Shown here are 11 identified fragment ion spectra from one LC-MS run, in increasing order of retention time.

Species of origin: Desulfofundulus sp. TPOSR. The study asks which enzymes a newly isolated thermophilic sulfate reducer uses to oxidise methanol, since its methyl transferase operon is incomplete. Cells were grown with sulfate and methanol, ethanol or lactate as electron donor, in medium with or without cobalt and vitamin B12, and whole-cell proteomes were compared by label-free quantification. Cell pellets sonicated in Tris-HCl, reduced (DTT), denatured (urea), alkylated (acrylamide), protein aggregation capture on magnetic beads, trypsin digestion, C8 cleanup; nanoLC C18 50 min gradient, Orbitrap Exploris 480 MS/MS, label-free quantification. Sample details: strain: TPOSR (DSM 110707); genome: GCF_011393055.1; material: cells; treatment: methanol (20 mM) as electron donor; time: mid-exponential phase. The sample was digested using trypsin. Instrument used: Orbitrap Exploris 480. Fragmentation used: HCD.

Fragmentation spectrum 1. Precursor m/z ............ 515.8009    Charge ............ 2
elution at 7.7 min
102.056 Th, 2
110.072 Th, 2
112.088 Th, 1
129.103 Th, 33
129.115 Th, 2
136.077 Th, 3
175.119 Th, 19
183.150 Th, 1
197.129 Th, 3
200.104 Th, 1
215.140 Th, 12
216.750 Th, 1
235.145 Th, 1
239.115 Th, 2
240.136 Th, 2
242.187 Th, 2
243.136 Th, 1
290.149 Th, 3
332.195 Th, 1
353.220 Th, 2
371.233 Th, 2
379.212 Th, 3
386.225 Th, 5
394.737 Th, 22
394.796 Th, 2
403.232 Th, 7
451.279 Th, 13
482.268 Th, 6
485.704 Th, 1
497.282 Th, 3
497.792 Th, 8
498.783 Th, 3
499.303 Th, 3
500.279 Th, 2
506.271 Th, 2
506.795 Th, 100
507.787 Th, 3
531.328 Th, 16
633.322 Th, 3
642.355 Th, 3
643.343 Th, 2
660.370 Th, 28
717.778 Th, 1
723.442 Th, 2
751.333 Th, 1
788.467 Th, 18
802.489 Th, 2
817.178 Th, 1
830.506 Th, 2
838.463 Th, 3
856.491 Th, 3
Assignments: {"175.119": "y1", "290.149": "y2", "403.232": "y3", "531.328": "y4", "660.370": "y5", "788.467": "y6", "394.737": "y6^2", "451.279": "y7^2", "243.136": "b2", "371.233": "b3", "500.279": "b4", "856.491": "b7", "642.355": "y5-H2O", "643.343": "y5-NH3", "386.225": "y6-NH3^2", "353.220": "b3-H2O", "482.268": "b4-H2O", "723.442": "b6-H2O", "838.463": "b7-H2O", "102.056": "a1", "215.140": "a2", "506.795": "prec-H2O^2", "242.187": "internal LK", "112.088": "imm(R-NH3)", "129.115": "imm(R)"}
Call: ELKEKLDR, almost certain, 99%
Chemical formula: C44H79N13O15
Monoisotopic mass: 1029.5819 Da
Intensity explained: 76%
Protein match: NADPH-dependent 2,4-dienoyl-CoA reductase, sulfur reductase (SAMN02745219_01747, A0A1M6GIJ0)
Observed mass: 1029.587 Da

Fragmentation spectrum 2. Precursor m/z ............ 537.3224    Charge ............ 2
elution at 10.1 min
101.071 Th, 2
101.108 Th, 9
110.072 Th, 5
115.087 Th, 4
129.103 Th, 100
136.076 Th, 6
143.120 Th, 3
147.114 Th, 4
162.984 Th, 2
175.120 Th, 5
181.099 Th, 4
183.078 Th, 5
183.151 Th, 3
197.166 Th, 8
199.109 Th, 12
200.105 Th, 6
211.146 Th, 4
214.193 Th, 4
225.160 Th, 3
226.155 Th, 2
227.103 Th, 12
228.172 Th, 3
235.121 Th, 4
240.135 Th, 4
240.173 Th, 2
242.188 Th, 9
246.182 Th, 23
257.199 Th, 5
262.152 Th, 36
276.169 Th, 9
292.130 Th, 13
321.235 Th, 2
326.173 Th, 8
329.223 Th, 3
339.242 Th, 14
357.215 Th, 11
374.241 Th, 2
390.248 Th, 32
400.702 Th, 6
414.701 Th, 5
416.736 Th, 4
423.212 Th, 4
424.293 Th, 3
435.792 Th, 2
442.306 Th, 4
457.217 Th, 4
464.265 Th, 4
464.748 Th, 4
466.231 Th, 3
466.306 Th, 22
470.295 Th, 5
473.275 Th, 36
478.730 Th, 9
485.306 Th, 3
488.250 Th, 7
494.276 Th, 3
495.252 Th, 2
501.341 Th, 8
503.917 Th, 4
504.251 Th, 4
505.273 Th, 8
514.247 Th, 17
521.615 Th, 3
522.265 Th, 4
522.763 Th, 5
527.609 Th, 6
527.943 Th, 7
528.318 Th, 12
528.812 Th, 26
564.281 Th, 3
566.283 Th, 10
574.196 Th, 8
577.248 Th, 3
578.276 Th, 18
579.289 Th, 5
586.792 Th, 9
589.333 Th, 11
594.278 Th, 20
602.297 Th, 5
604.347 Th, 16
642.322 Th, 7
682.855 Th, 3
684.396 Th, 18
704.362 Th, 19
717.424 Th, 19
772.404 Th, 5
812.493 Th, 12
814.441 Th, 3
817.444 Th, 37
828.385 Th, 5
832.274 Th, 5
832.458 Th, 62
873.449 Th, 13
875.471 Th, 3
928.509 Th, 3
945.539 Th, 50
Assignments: {"147.114": "y1", "390.248": "y3", "505.273": "y4", "604.347": "y5", "717.424": "y6", "832.458": "y7", "416.736": "y7^2", "945.539": "y8", "473.275": "y8^2", "242.188": "b2", "357.215": "b3", "470.295": "b4", "684.396": "b6", "464.265": "b8^2", "129.103": "y1-H2O", "488.250": "y4-NH3", "814.441": "y7-H2O", "928.509": "y8-NH3", "225.160": "b2-NH3", "101.108": "a1", "214.193": "a2", "329.223": "a3", "442.306": "a4", "528.318": "prec-H2O^2", "528.812": "prec-NH3^2"}
Call: KLDIVDSRK, almost certain, 99%
Chemical formula: C46H84N14O15
Monoisotopic mass: 1072.6241 Da
Intensity explained: 46%
Observed mass: 1072.630 Da

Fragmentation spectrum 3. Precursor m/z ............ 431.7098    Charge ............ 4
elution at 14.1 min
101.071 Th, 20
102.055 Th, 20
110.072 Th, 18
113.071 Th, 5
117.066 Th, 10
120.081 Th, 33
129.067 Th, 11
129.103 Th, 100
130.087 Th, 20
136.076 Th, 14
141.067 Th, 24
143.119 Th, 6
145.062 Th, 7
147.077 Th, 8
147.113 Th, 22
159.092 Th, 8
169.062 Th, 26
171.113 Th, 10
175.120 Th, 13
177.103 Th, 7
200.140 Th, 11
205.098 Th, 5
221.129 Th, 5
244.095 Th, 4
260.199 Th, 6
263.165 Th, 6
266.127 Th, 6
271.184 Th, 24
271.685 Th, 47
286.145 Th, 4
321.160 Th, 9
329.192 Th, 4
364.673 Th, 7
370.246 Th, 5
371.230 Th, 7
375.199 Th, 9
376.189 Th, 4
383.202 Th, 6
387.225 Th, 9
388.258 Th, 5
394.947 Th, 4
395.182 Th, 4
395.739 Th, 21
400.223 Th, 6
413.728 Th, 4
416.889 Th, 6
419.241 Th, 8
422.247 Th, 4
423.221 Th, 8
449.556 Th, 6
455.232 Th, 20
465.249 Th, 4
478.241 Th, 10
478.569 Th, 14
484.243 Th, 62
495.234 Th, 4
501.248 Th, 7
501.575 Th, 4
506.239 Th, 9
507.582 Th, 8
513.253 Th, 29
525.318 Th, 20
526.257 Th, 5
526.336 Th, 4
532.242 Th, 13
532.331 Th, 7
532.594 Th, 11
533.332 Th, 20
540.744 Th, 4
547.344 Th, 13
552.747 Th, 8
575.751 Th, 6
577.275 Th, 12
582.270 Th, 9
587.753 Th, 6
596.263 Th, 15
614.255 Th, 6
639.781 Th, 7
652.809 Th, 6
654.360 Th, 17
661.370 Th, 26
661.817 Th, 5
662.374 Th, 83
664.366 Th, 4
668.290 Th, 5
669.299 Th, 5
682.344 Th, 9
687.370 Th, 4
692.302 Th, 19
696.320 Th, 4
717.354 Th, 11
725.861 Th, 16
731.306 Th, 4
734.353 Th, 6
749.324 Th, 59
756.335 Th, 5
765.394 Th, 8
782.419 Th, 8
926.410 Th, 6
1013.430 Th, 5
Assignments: {"147.113": "y1", "260.199": "y2", "388.258": "y3", "525.318": "y4", "263.165": "y4^2", "654.360": "y5", "782.419": "y6", "465.249": "y7^2", "416.889": "y9^3", "682.344": "y10^2", "455.232": "y10^3", "725.861": "y11^2", "484.243": "y11^3", "513.253": "y12^3", "129.103": "y1-H2O", "130.087": "y1-NH3", "370.246": "y3-H2O", "371.230": "y3-NH3", "765.394": "y6-NH3", "383.202": "y6-NH3^2", "717.354": "y11-NH3^2", "169.062": "b2-H2O", "614.255": "b6-H2O", "102.055": "a1", "582.270": "internal DRYF", "101.071": "imm(Q)", "110.072": "imm(H)", "120.081": "imm(F)", "136.076": "imm(Y)"}
Call: EGSSDRYFQEHQLK, almost certain, 99%
Chemical formula: C74H110N22O26
Monoisotopic mass: 1722.7962 Da
Intensity explained: 41%
Protein match: Inosine-5'-monophosphate dehydrogenase (guaB, A0A1M6CIL3)
Observed mass: 1722.810 Da

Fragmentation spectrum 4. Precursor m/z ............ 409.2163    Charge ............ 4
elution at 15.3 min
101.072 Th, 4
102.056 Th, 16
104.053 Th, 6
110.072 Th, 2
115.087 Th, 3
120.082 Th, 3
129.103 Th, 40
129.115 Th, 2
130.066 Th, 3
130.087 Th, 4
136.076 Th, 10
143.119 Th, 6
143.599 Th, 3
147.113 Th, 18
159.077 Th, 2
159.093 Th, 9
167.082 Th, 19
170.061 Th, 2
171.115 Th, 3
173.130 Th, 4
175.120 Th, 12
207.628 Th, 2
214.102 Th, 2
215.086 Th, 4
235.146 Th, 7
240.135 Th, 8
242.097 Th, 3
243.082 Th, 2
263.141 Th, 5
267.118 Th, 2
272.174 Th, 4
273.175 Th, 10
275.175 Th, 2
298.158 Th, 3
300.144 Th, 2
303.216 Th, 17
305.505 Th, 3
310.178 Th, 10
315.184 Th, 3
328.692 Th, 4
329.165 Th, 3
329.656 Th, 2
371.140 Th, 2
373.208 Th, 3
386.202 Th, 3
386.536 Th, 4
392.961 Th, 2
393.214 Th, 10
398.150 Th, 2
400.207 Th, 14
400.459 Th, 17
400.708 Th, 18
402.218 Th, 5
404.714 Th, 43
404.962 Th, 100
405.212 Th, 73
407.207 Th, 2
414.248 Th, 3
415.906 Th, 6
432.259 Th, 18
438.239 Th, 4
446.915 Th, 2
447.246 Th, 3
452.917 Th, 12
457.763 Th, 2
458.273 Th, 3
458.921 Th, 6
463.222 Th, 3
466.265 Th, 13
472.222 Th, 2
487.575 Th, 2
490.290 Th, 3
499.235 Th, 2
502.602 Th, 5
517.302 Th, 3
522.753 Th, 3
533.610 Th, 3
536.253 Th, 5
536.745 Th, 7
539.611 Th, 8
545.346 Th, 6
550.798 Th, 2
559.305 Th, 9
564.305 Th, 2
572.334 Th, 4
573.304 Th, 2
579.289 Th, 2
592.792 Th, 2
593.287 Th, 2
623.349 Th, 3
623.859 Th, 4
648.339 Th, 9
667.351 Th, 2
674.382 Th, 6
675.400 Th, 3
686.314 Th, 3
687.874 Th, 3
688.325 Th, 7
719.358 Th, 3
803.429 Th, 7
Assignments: {"175.120": "y1", "303.216": "y2", "432.259": "y3", "545.346": "y4", "273.175": "y4^2", "674.382": "y5", "803.429": "y6", "402.218": "y6^2", "466.265": "y7^2", "559.305": "y8^2", "373.208": "y8^3", "623.349": "y9^2", "415.906": "y9^3", "687.874": "y10^2", "458.921": "y10^3", "502.602": "y11^3", "143.599": "y2-NH3^2", "414.248": "y3-H2O", "207.628": "y3-H2O^2", "328.692": "y5-H2O^2", "393.214": "y6-H2O^2", "550.798": "y8-NH3^2", "242.097": "b2-H2O", "243.082": "b2-NH3", "371.140": "b3-H2O", "499.235": "b4-H2O", "407.207": "b6-H2O^2", "472.222": "b7-NH3^2", "536.253": "b8-H2O^2", "536.745": "b8-NH3^2", "592.792": "b9-H2O^2", "593.287": "b9-NH3^2", "101.072": "a1", "404.714": "prec-H2O^4", "404.962": "prec-NH3^4", "315.184": "internal KW", "102.056": "imm(E)", "104.053": "imm(M)", "129.115": "imm(R)", "159.093": "imm(W)", "405.212": "prec-NH3^4 13C"}
Call: QMEKWKEELEKR, almost certain, 99%
Chemical formula: C71H116N20O22S
Monoisotopic mass: 1632.8294 Da
Intensity explained: 57%
Protein match: TRAP-type C4-dicarboxylate transport system, substrate-binding protein (SAMN02745219_00230, A0A1M6APT6)
Observed mass: 1632.836 Da

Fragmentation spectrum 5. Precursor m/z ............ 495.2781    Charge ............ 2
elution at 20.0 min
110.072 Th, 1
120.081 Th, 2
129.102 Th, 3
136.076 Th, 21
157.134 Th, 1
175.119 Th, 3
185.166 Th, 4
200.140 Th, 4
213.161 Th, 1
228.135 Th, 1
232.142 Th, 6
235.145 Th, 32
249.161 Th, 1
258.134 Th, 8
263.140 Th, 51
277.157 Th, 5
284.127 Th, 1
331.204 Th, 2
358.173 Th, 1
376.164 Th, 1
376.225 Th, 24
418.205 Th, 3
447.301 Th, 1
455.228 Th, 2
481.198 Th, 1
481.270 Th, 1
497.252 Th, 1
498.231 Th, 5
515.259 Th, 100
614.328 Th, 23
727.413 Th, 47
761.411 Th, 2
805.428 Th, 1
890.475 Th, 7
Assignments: {"175.119": "y1", "232.142": "y2", "418.205": "y4", "515.259": "y5", "258.134": "y5^2", "614.328": "y6", "727.413": "y7", "890.475": "y8", "263.140": "b2", "376.225": "b3", "497.252": "y5-H2O", "498.231": "y5-NH3", "235.145": "a2", "185.166": "internal LV-CO", "213.161": "internal LV", "249.161": "internal YL-CO", "277.157": "internal YL", "284.127": "internal PGE", "136.076": "imm(Y)"}
Call: VYLVPGEGR, almost certain, 99%
Chemical formula: C45H72N12O13
Monoisotopic mass: 988.5342 Da
Intensity explained: 93%
Observed mass: 988.542 Da

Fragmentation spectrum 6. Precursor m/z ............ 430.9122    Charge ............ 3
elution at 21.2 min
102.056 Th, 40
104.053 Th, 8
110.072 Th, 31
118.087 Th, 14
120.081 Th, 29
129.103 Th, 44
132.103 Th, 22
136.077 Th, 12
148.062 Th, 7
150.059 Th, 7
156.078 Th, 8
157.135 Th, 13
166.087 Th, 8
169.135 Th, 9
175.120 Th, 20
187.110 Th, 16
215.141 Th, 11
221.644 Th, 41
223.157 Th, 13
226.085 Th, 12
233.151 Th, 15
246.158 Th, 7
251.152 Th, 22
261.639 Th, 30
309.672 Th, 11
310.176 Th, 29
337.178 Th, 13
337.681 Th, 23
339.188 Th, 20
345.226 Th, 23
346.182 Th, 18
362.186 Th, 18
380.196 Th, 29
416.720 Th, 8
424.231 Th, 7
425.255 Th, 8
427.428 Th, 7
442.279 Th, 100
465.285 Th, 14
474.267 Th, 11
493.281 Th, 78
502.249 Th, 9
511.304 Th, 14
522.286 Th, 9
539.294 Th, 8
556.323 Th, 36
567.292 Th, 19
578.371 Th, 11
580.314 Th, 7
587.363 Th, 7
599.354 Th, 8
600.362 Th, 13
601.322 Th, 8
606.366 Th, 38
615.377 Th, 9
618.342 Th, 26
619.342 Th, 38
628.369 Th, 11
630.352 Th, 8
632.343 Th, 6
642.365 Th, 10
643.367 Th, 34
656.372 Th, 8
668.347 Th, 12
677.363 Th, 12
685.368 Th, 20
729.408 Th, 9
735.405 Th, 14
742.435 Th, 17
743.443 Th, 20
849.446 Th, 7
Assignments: {"175.120": "y1", "345.226": "y3", "442.279": "y4", "221.644": "y4^2", "556.323": "y5", "685.368": "y6", "251.152": "b2", "380.196": "b3", "493.281": "b4", "606.366": "b5", "735.405": "b6", "849.446": "b7", "425.255": "y4-NH3", "539.294": "y5-NH3", "668.347": "y6-NH3", "362.186": "b3-H2O", "416.720": "b7-NH3^2", "223.157": "a2", "465.285": "a4", "578.371": "a5", "102.056": "imm(E)", "110.072": "imm(H)"}
Call: HLELIENPAVR, almost certain, 99%
Chemical formula: C57H95N17O17
Monoisotopic mass: 1289.7092 Da
Intensity explained: 45%
Protein match: Iron-only hydrogenase maturation protein HydG (SAMN02745219_01259, A0A1M6ENG3)
Observed mass: 1289.715 Da

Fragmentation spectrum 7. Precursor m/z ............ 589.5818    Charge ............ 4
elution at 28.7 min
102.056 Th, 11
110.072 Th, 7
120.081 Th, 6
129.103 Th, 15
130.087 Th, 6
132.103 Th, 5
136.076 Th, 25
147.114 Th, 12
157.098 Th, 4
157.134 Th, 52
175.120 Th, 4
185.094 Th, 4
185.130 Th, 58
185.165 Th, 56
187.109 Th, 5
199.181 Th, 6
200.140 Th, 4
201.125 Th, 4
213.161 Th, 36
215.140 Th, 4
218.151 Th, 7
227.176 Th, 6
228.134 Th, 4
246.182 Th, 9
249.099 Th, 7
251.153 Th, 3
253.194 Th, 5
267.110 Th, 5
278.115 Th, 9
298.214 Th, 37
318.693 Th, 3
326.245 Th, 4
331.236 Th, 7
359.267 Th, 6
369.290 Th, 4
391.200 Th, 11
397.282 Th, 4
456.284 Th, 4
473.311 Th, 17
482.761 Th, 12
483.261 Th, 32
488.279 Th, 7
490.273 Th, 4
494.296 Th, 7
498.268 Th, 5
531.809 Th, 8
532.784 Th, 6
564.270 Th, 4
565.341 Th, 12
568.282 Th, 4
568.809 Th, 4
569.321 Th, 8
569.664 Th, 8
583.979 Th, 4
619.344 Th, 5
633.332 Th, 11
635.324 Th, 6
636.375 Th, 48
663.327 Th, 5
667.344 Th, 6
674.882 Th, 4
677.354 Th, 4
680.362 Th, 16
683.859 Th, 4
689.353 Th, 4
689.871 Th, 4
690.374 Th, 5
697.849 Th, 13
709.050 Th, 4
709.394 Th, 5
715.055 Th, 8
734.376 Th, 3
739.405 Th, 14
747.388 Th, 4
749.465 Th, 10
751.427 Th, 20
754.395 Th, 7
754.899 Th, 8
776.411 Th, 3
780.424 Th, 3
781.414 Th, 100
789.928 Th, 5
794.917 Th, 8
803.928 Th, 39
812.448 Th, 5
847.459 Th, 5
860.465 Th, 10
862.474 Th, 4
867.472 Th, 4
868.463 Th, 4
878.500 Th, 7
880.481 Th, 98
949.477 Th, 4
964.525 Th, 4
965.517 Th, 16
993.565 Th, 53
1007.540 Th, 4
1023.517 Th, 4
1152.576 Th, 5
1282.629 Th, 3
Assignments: {"147.114": "y1", "246.182": "y2", "359.267": "y3", "473.311": "y4", "636.375": "y5", "318.693": "y5^2", "749.465": "y6", "878.500": "y7", "1007.540": "y8", "677.354": "y17^3", "715.055": "y18^3", "213.161": "b2", "326.245": "b3", "812.448": "b7", "674.882": "b12^2", "739.405": "b13^2", "803.928": "b14^2", "860.465": "b15^2", "129.103": "y1-H2O", "130.087": "y1-NH3", "456.284": "y4-NH3", "619.344": "y5-NH3", "794.917": "b14-H2O^2", "185.165": "a2", "391.200": "internal IYN", "102.056": "imm(E)", "110.072": "imm(H)", "136.076": "imm(Y)"}
Call: VLLENKDKHLSAEEIYNLVK, almost certain, 99%
Chemical formula: C106H175N27O33
Monoisotopic mass: 2354.2846 Da
Intensity explained: 32%
Protein match: Fur family transcriptional regulator, ferric uptake regulator (SAMN02745219_00622, A0A1M6CBN9)
Observed mass: 2354.298 Da

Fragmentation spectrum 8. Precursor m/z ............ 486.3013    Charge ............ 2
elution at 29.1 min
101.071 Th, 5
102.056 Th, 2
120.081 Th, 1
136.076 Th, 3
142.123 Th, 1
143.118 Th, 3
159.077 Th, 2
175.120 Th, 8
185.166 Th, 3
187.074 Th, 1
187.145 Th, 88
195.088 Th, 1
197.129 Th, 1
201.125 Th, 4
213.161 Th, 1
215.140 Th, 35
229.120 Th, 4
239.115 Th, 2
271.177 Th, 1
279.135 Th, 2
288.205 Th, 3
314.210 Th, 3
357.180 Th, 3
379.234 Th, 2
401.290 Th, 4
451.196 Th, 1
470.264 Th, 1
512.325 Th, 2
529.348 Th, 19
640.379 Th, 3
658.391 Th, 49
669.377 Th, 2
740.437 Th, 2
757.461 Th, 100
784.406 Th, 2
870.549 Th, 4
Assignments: {"175.120": "y1", "288.205": "y2", "401.290": "y3", "529.348": "y4", "658.391": "y5", "757.461": "y6", "379.234": "y6^2", "870.549": "y7", "215.140": "b2", "314.210": "b3", "271.177": "y2-NH3", "512.325": "y4-NH3", "640.379": "y5-H2O", "740.437": "y6-NH3", "197.129": "b2-H2O", "187.145": "a2", "185.166": "internal LV-CO", "201.125": "internal VE-CO", "213.161": "internal LV", "229.120": "internal VE", "357.180": "internal VEQ", "470.264": "internal LVEQ", "101.071": "imm(Q)", "102.056": "imm(E)"}
Call: TLVEQLIR, almost certain, 99%
Chemical formula: C43H78N12O13
Monoisotopic mass: 970.5811 Da
Intensity explained: 94%
Protein match: Large ribosomal subunit protein uL1 (rplA, A0A1M6LZI2)
Observed mass: 970.588 Da

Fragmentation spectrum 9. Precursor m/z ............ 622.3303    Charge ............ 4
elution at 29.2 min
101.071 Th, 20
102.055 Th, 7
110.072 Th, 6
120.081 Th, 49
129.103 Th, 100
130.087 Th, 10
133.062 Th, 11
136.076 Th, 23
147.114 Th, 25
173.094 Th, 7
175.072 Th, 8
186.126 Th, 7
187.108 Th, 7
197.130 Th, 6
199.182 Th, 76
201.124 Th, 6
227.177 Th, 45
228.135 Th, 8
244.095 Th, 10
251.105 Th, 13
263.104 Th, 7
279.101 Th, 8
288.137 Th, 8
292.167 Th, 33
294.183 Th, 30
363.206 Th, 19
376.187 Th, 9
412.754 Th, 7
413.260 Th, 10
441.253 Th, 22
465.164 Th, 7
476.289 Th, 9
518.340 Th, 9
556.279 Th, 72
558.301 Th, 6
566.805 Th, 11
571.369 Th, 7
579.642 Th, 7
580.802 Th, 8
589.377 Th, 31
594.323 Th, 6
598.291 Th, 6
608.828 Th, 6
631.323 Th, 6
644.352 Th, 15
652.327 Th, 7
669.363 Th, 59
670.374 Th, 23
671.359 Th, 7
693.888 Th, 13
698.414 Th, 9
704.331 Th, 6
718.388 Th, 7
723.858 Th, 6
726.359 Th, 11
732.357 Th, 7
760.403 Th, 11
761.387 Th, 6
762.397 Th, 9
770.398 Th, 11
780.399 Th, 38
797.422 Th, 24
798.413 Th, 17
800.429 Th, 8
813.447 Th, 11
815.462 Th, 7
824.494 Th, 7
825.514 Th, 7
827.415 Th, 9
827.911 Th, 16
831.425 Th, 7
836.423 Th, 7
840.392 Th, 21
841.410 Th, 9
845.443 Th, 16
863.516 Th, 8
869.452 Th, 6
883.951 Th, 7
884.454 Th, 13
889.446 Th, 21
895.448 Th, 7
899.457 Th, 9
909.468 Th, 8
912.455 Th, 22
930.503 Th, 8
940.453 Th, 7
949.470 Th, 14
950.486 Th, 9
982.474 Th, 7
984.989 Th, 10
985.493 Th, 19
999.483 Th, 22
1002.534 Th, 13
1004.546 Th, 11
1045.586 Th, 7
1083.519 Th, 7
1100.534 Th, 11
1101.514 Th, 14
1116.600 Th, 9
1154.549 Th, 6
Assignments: {"147.114": "y1", "294.183": "y2", "441.253": "y3", "556.279": "y4", "669.363": "y5", "797.422": "y6", "912.455": "y7", "999.483": "y8", "1100.534": "y9", "836.423": "y15^2", "949.470": "y17^2", "984.989": "y18^2", "227.177": "b2", "518.340": "b4", "589.377": "b5", "815.462": "b7", "930.503": "b8", "608.828": "b11^2", "644.352": "b12^2", "693.888": "b13^2", "845.443": "b16^2", "909.468": "b17^2", "129.103": "y1-H2O", "130.087": "y1-NH3", "780.399": "y6-NH3", "1083.519": "y9-NH3", "770.398": "y14-NH3^2", "827.415": "y15-H2O^2", "827.911": "y15-NH3^2", "940.453": "y17-H2O^2", "571.369": "b5-H2O", "199.182": "a2", "173.094": "internal TA", "186.126": "internal GK", "201.124": "internal VT", "244.095": "internal DQ", "263.104": "internal DF", "292.167": "internal YK", "363.206": "internal YKA", "376.187": "internal IDF", "476.289": "internal LYKA", "101.071": "imm(Q)", "102.055": "imm(E)", "120.081": "imm(F)", "136.076": "imm(Y)", "985.493": "y18^2 13C"}
Call: LLYKAPEDGKTAVTSDQIDFFK, almost certain, 99%
Chemical formula: C114H176N26O36
Monoisotopic mass: 2485.2741 Da
Intensity explained: 67%
Protein match: NAD(P)-dependent iron-only hydrogenase diaphorase component flavoprotein (SAMN02745219_01251, A0A1M6EML6)
Observed mass: 2485.292 Da

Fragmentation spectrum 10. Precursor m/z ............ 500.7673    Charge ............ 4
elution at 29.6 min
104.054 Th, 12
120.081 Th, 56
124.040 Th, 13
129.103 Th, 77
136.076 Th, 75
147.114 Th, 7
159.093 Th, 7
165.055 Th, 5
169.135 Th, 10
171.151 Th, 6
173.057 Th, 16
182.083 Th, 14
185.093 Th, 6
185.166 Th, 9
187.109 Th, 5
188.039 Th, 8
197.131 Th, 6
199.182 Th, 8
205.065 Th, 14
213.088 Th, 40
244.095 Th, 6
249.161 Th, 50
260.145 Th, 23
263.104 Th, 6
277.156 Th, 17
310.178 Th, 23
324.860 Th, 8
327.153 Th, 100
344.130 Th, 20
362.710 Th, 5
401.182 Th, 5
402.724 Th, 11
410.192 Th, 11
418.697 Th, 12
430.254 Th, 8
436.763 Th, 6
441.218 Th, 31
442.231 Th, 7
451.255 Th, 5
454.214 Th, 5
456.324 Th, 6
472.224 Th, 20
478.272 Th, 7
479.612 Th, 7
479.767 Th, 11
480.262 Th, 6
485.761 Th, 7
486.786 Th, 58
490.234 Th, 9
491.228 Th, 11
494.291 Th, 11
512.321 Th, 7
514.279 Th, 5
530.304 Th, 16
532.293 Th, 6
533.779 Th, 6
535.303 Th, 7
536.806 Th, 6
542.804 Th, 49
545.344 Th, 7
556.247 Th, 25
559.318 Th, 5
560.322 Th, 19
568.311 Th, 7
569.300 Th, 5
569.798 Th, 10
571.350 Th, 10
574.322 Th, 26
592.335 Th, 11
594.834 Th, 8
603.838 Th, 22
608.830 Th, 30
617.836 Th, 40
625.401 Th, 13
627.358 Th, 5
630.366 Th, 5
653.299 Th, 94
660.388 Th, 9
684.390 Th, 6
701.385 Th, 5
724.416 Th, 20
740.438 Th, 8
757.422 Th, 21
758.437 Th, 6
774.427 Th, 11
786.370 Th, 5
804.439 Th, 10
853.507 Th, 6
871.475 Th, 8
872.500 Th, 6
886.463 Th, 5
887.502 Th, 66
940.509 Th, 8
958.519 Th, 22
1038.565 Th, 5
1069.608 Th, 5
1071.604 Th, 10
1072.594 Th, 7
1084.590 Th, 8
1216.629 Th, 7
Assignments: {"182.083": "y1", "310.178": "y2", "441.218": "y3", "556.247": "y4", "653.299": "y5", "327.153": "y5^2", "277.156": "b2", "804.439": "b6", "402.724": "b6^2", "451.255": "b7^2", "574.322": "b9^2", "617.836": "b10^2", "418.697": "y7-NH3^2", "608.830": "b10-H2O^2", "249.161": "a2", "344.130": "internal PDM", "472.224": "internal PDMK", "104.054": "imm(M)", "120.081": "imm(F)", "136.076": "imm(Y)"}
Call: YLKERNPVFSLPDMKY, almost certain, 99%
Chemical formula: C93H142N22O25S
Monoisotopic mass: 1999.0237 Da
Intensity explained: 42%
Protein match: sulfate adenylyltransferase (SAMN02745219_03055, A0A1M6L4S9)
Observed mass: 1999.040 Da

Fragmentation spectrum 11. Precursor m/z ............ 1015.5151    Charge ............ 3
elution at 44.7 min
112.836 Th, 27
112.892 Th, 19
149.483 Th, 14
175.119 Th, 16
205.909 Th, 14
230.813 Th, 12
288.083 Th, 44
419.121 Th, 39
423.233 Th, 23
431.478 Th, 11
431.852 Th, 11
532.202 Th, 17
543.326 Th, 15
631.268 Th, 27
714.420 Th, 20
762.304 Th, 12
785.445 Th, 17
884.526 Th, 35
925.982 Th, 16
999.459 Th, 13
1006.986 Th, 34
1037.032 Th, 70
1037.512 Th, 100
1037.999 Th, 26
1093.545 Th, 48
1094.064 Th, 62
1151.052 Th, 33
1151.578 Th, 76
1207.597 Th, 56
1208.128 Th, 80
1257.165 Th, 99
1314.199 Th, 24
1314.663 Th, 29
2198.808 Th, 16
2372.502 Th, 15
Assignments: {"175.119": "y1", "1314.663": "y11", "1037.032": "y17^2", "1093.545": "y18^2", "1151.052": "y19^2", "1207.597": "y20^2", "1257.165": "y21^2", "288.083": "b3", "419.121": "b4", "532.202": "b5", "631.268": "b6"}
Call: DGDMIVIDIPNYRLDVELSPEEIQDR, highly likely, 90%
Chemical formula: C131H210N34O47S
Monoisotopic mass: 3043.4808 Da
Intensity explained: 41%
Protein match: Dihydroxy-acid dehydratase (ilvD, A0A1M6E5L9)
Observed mass: 3043.523 Da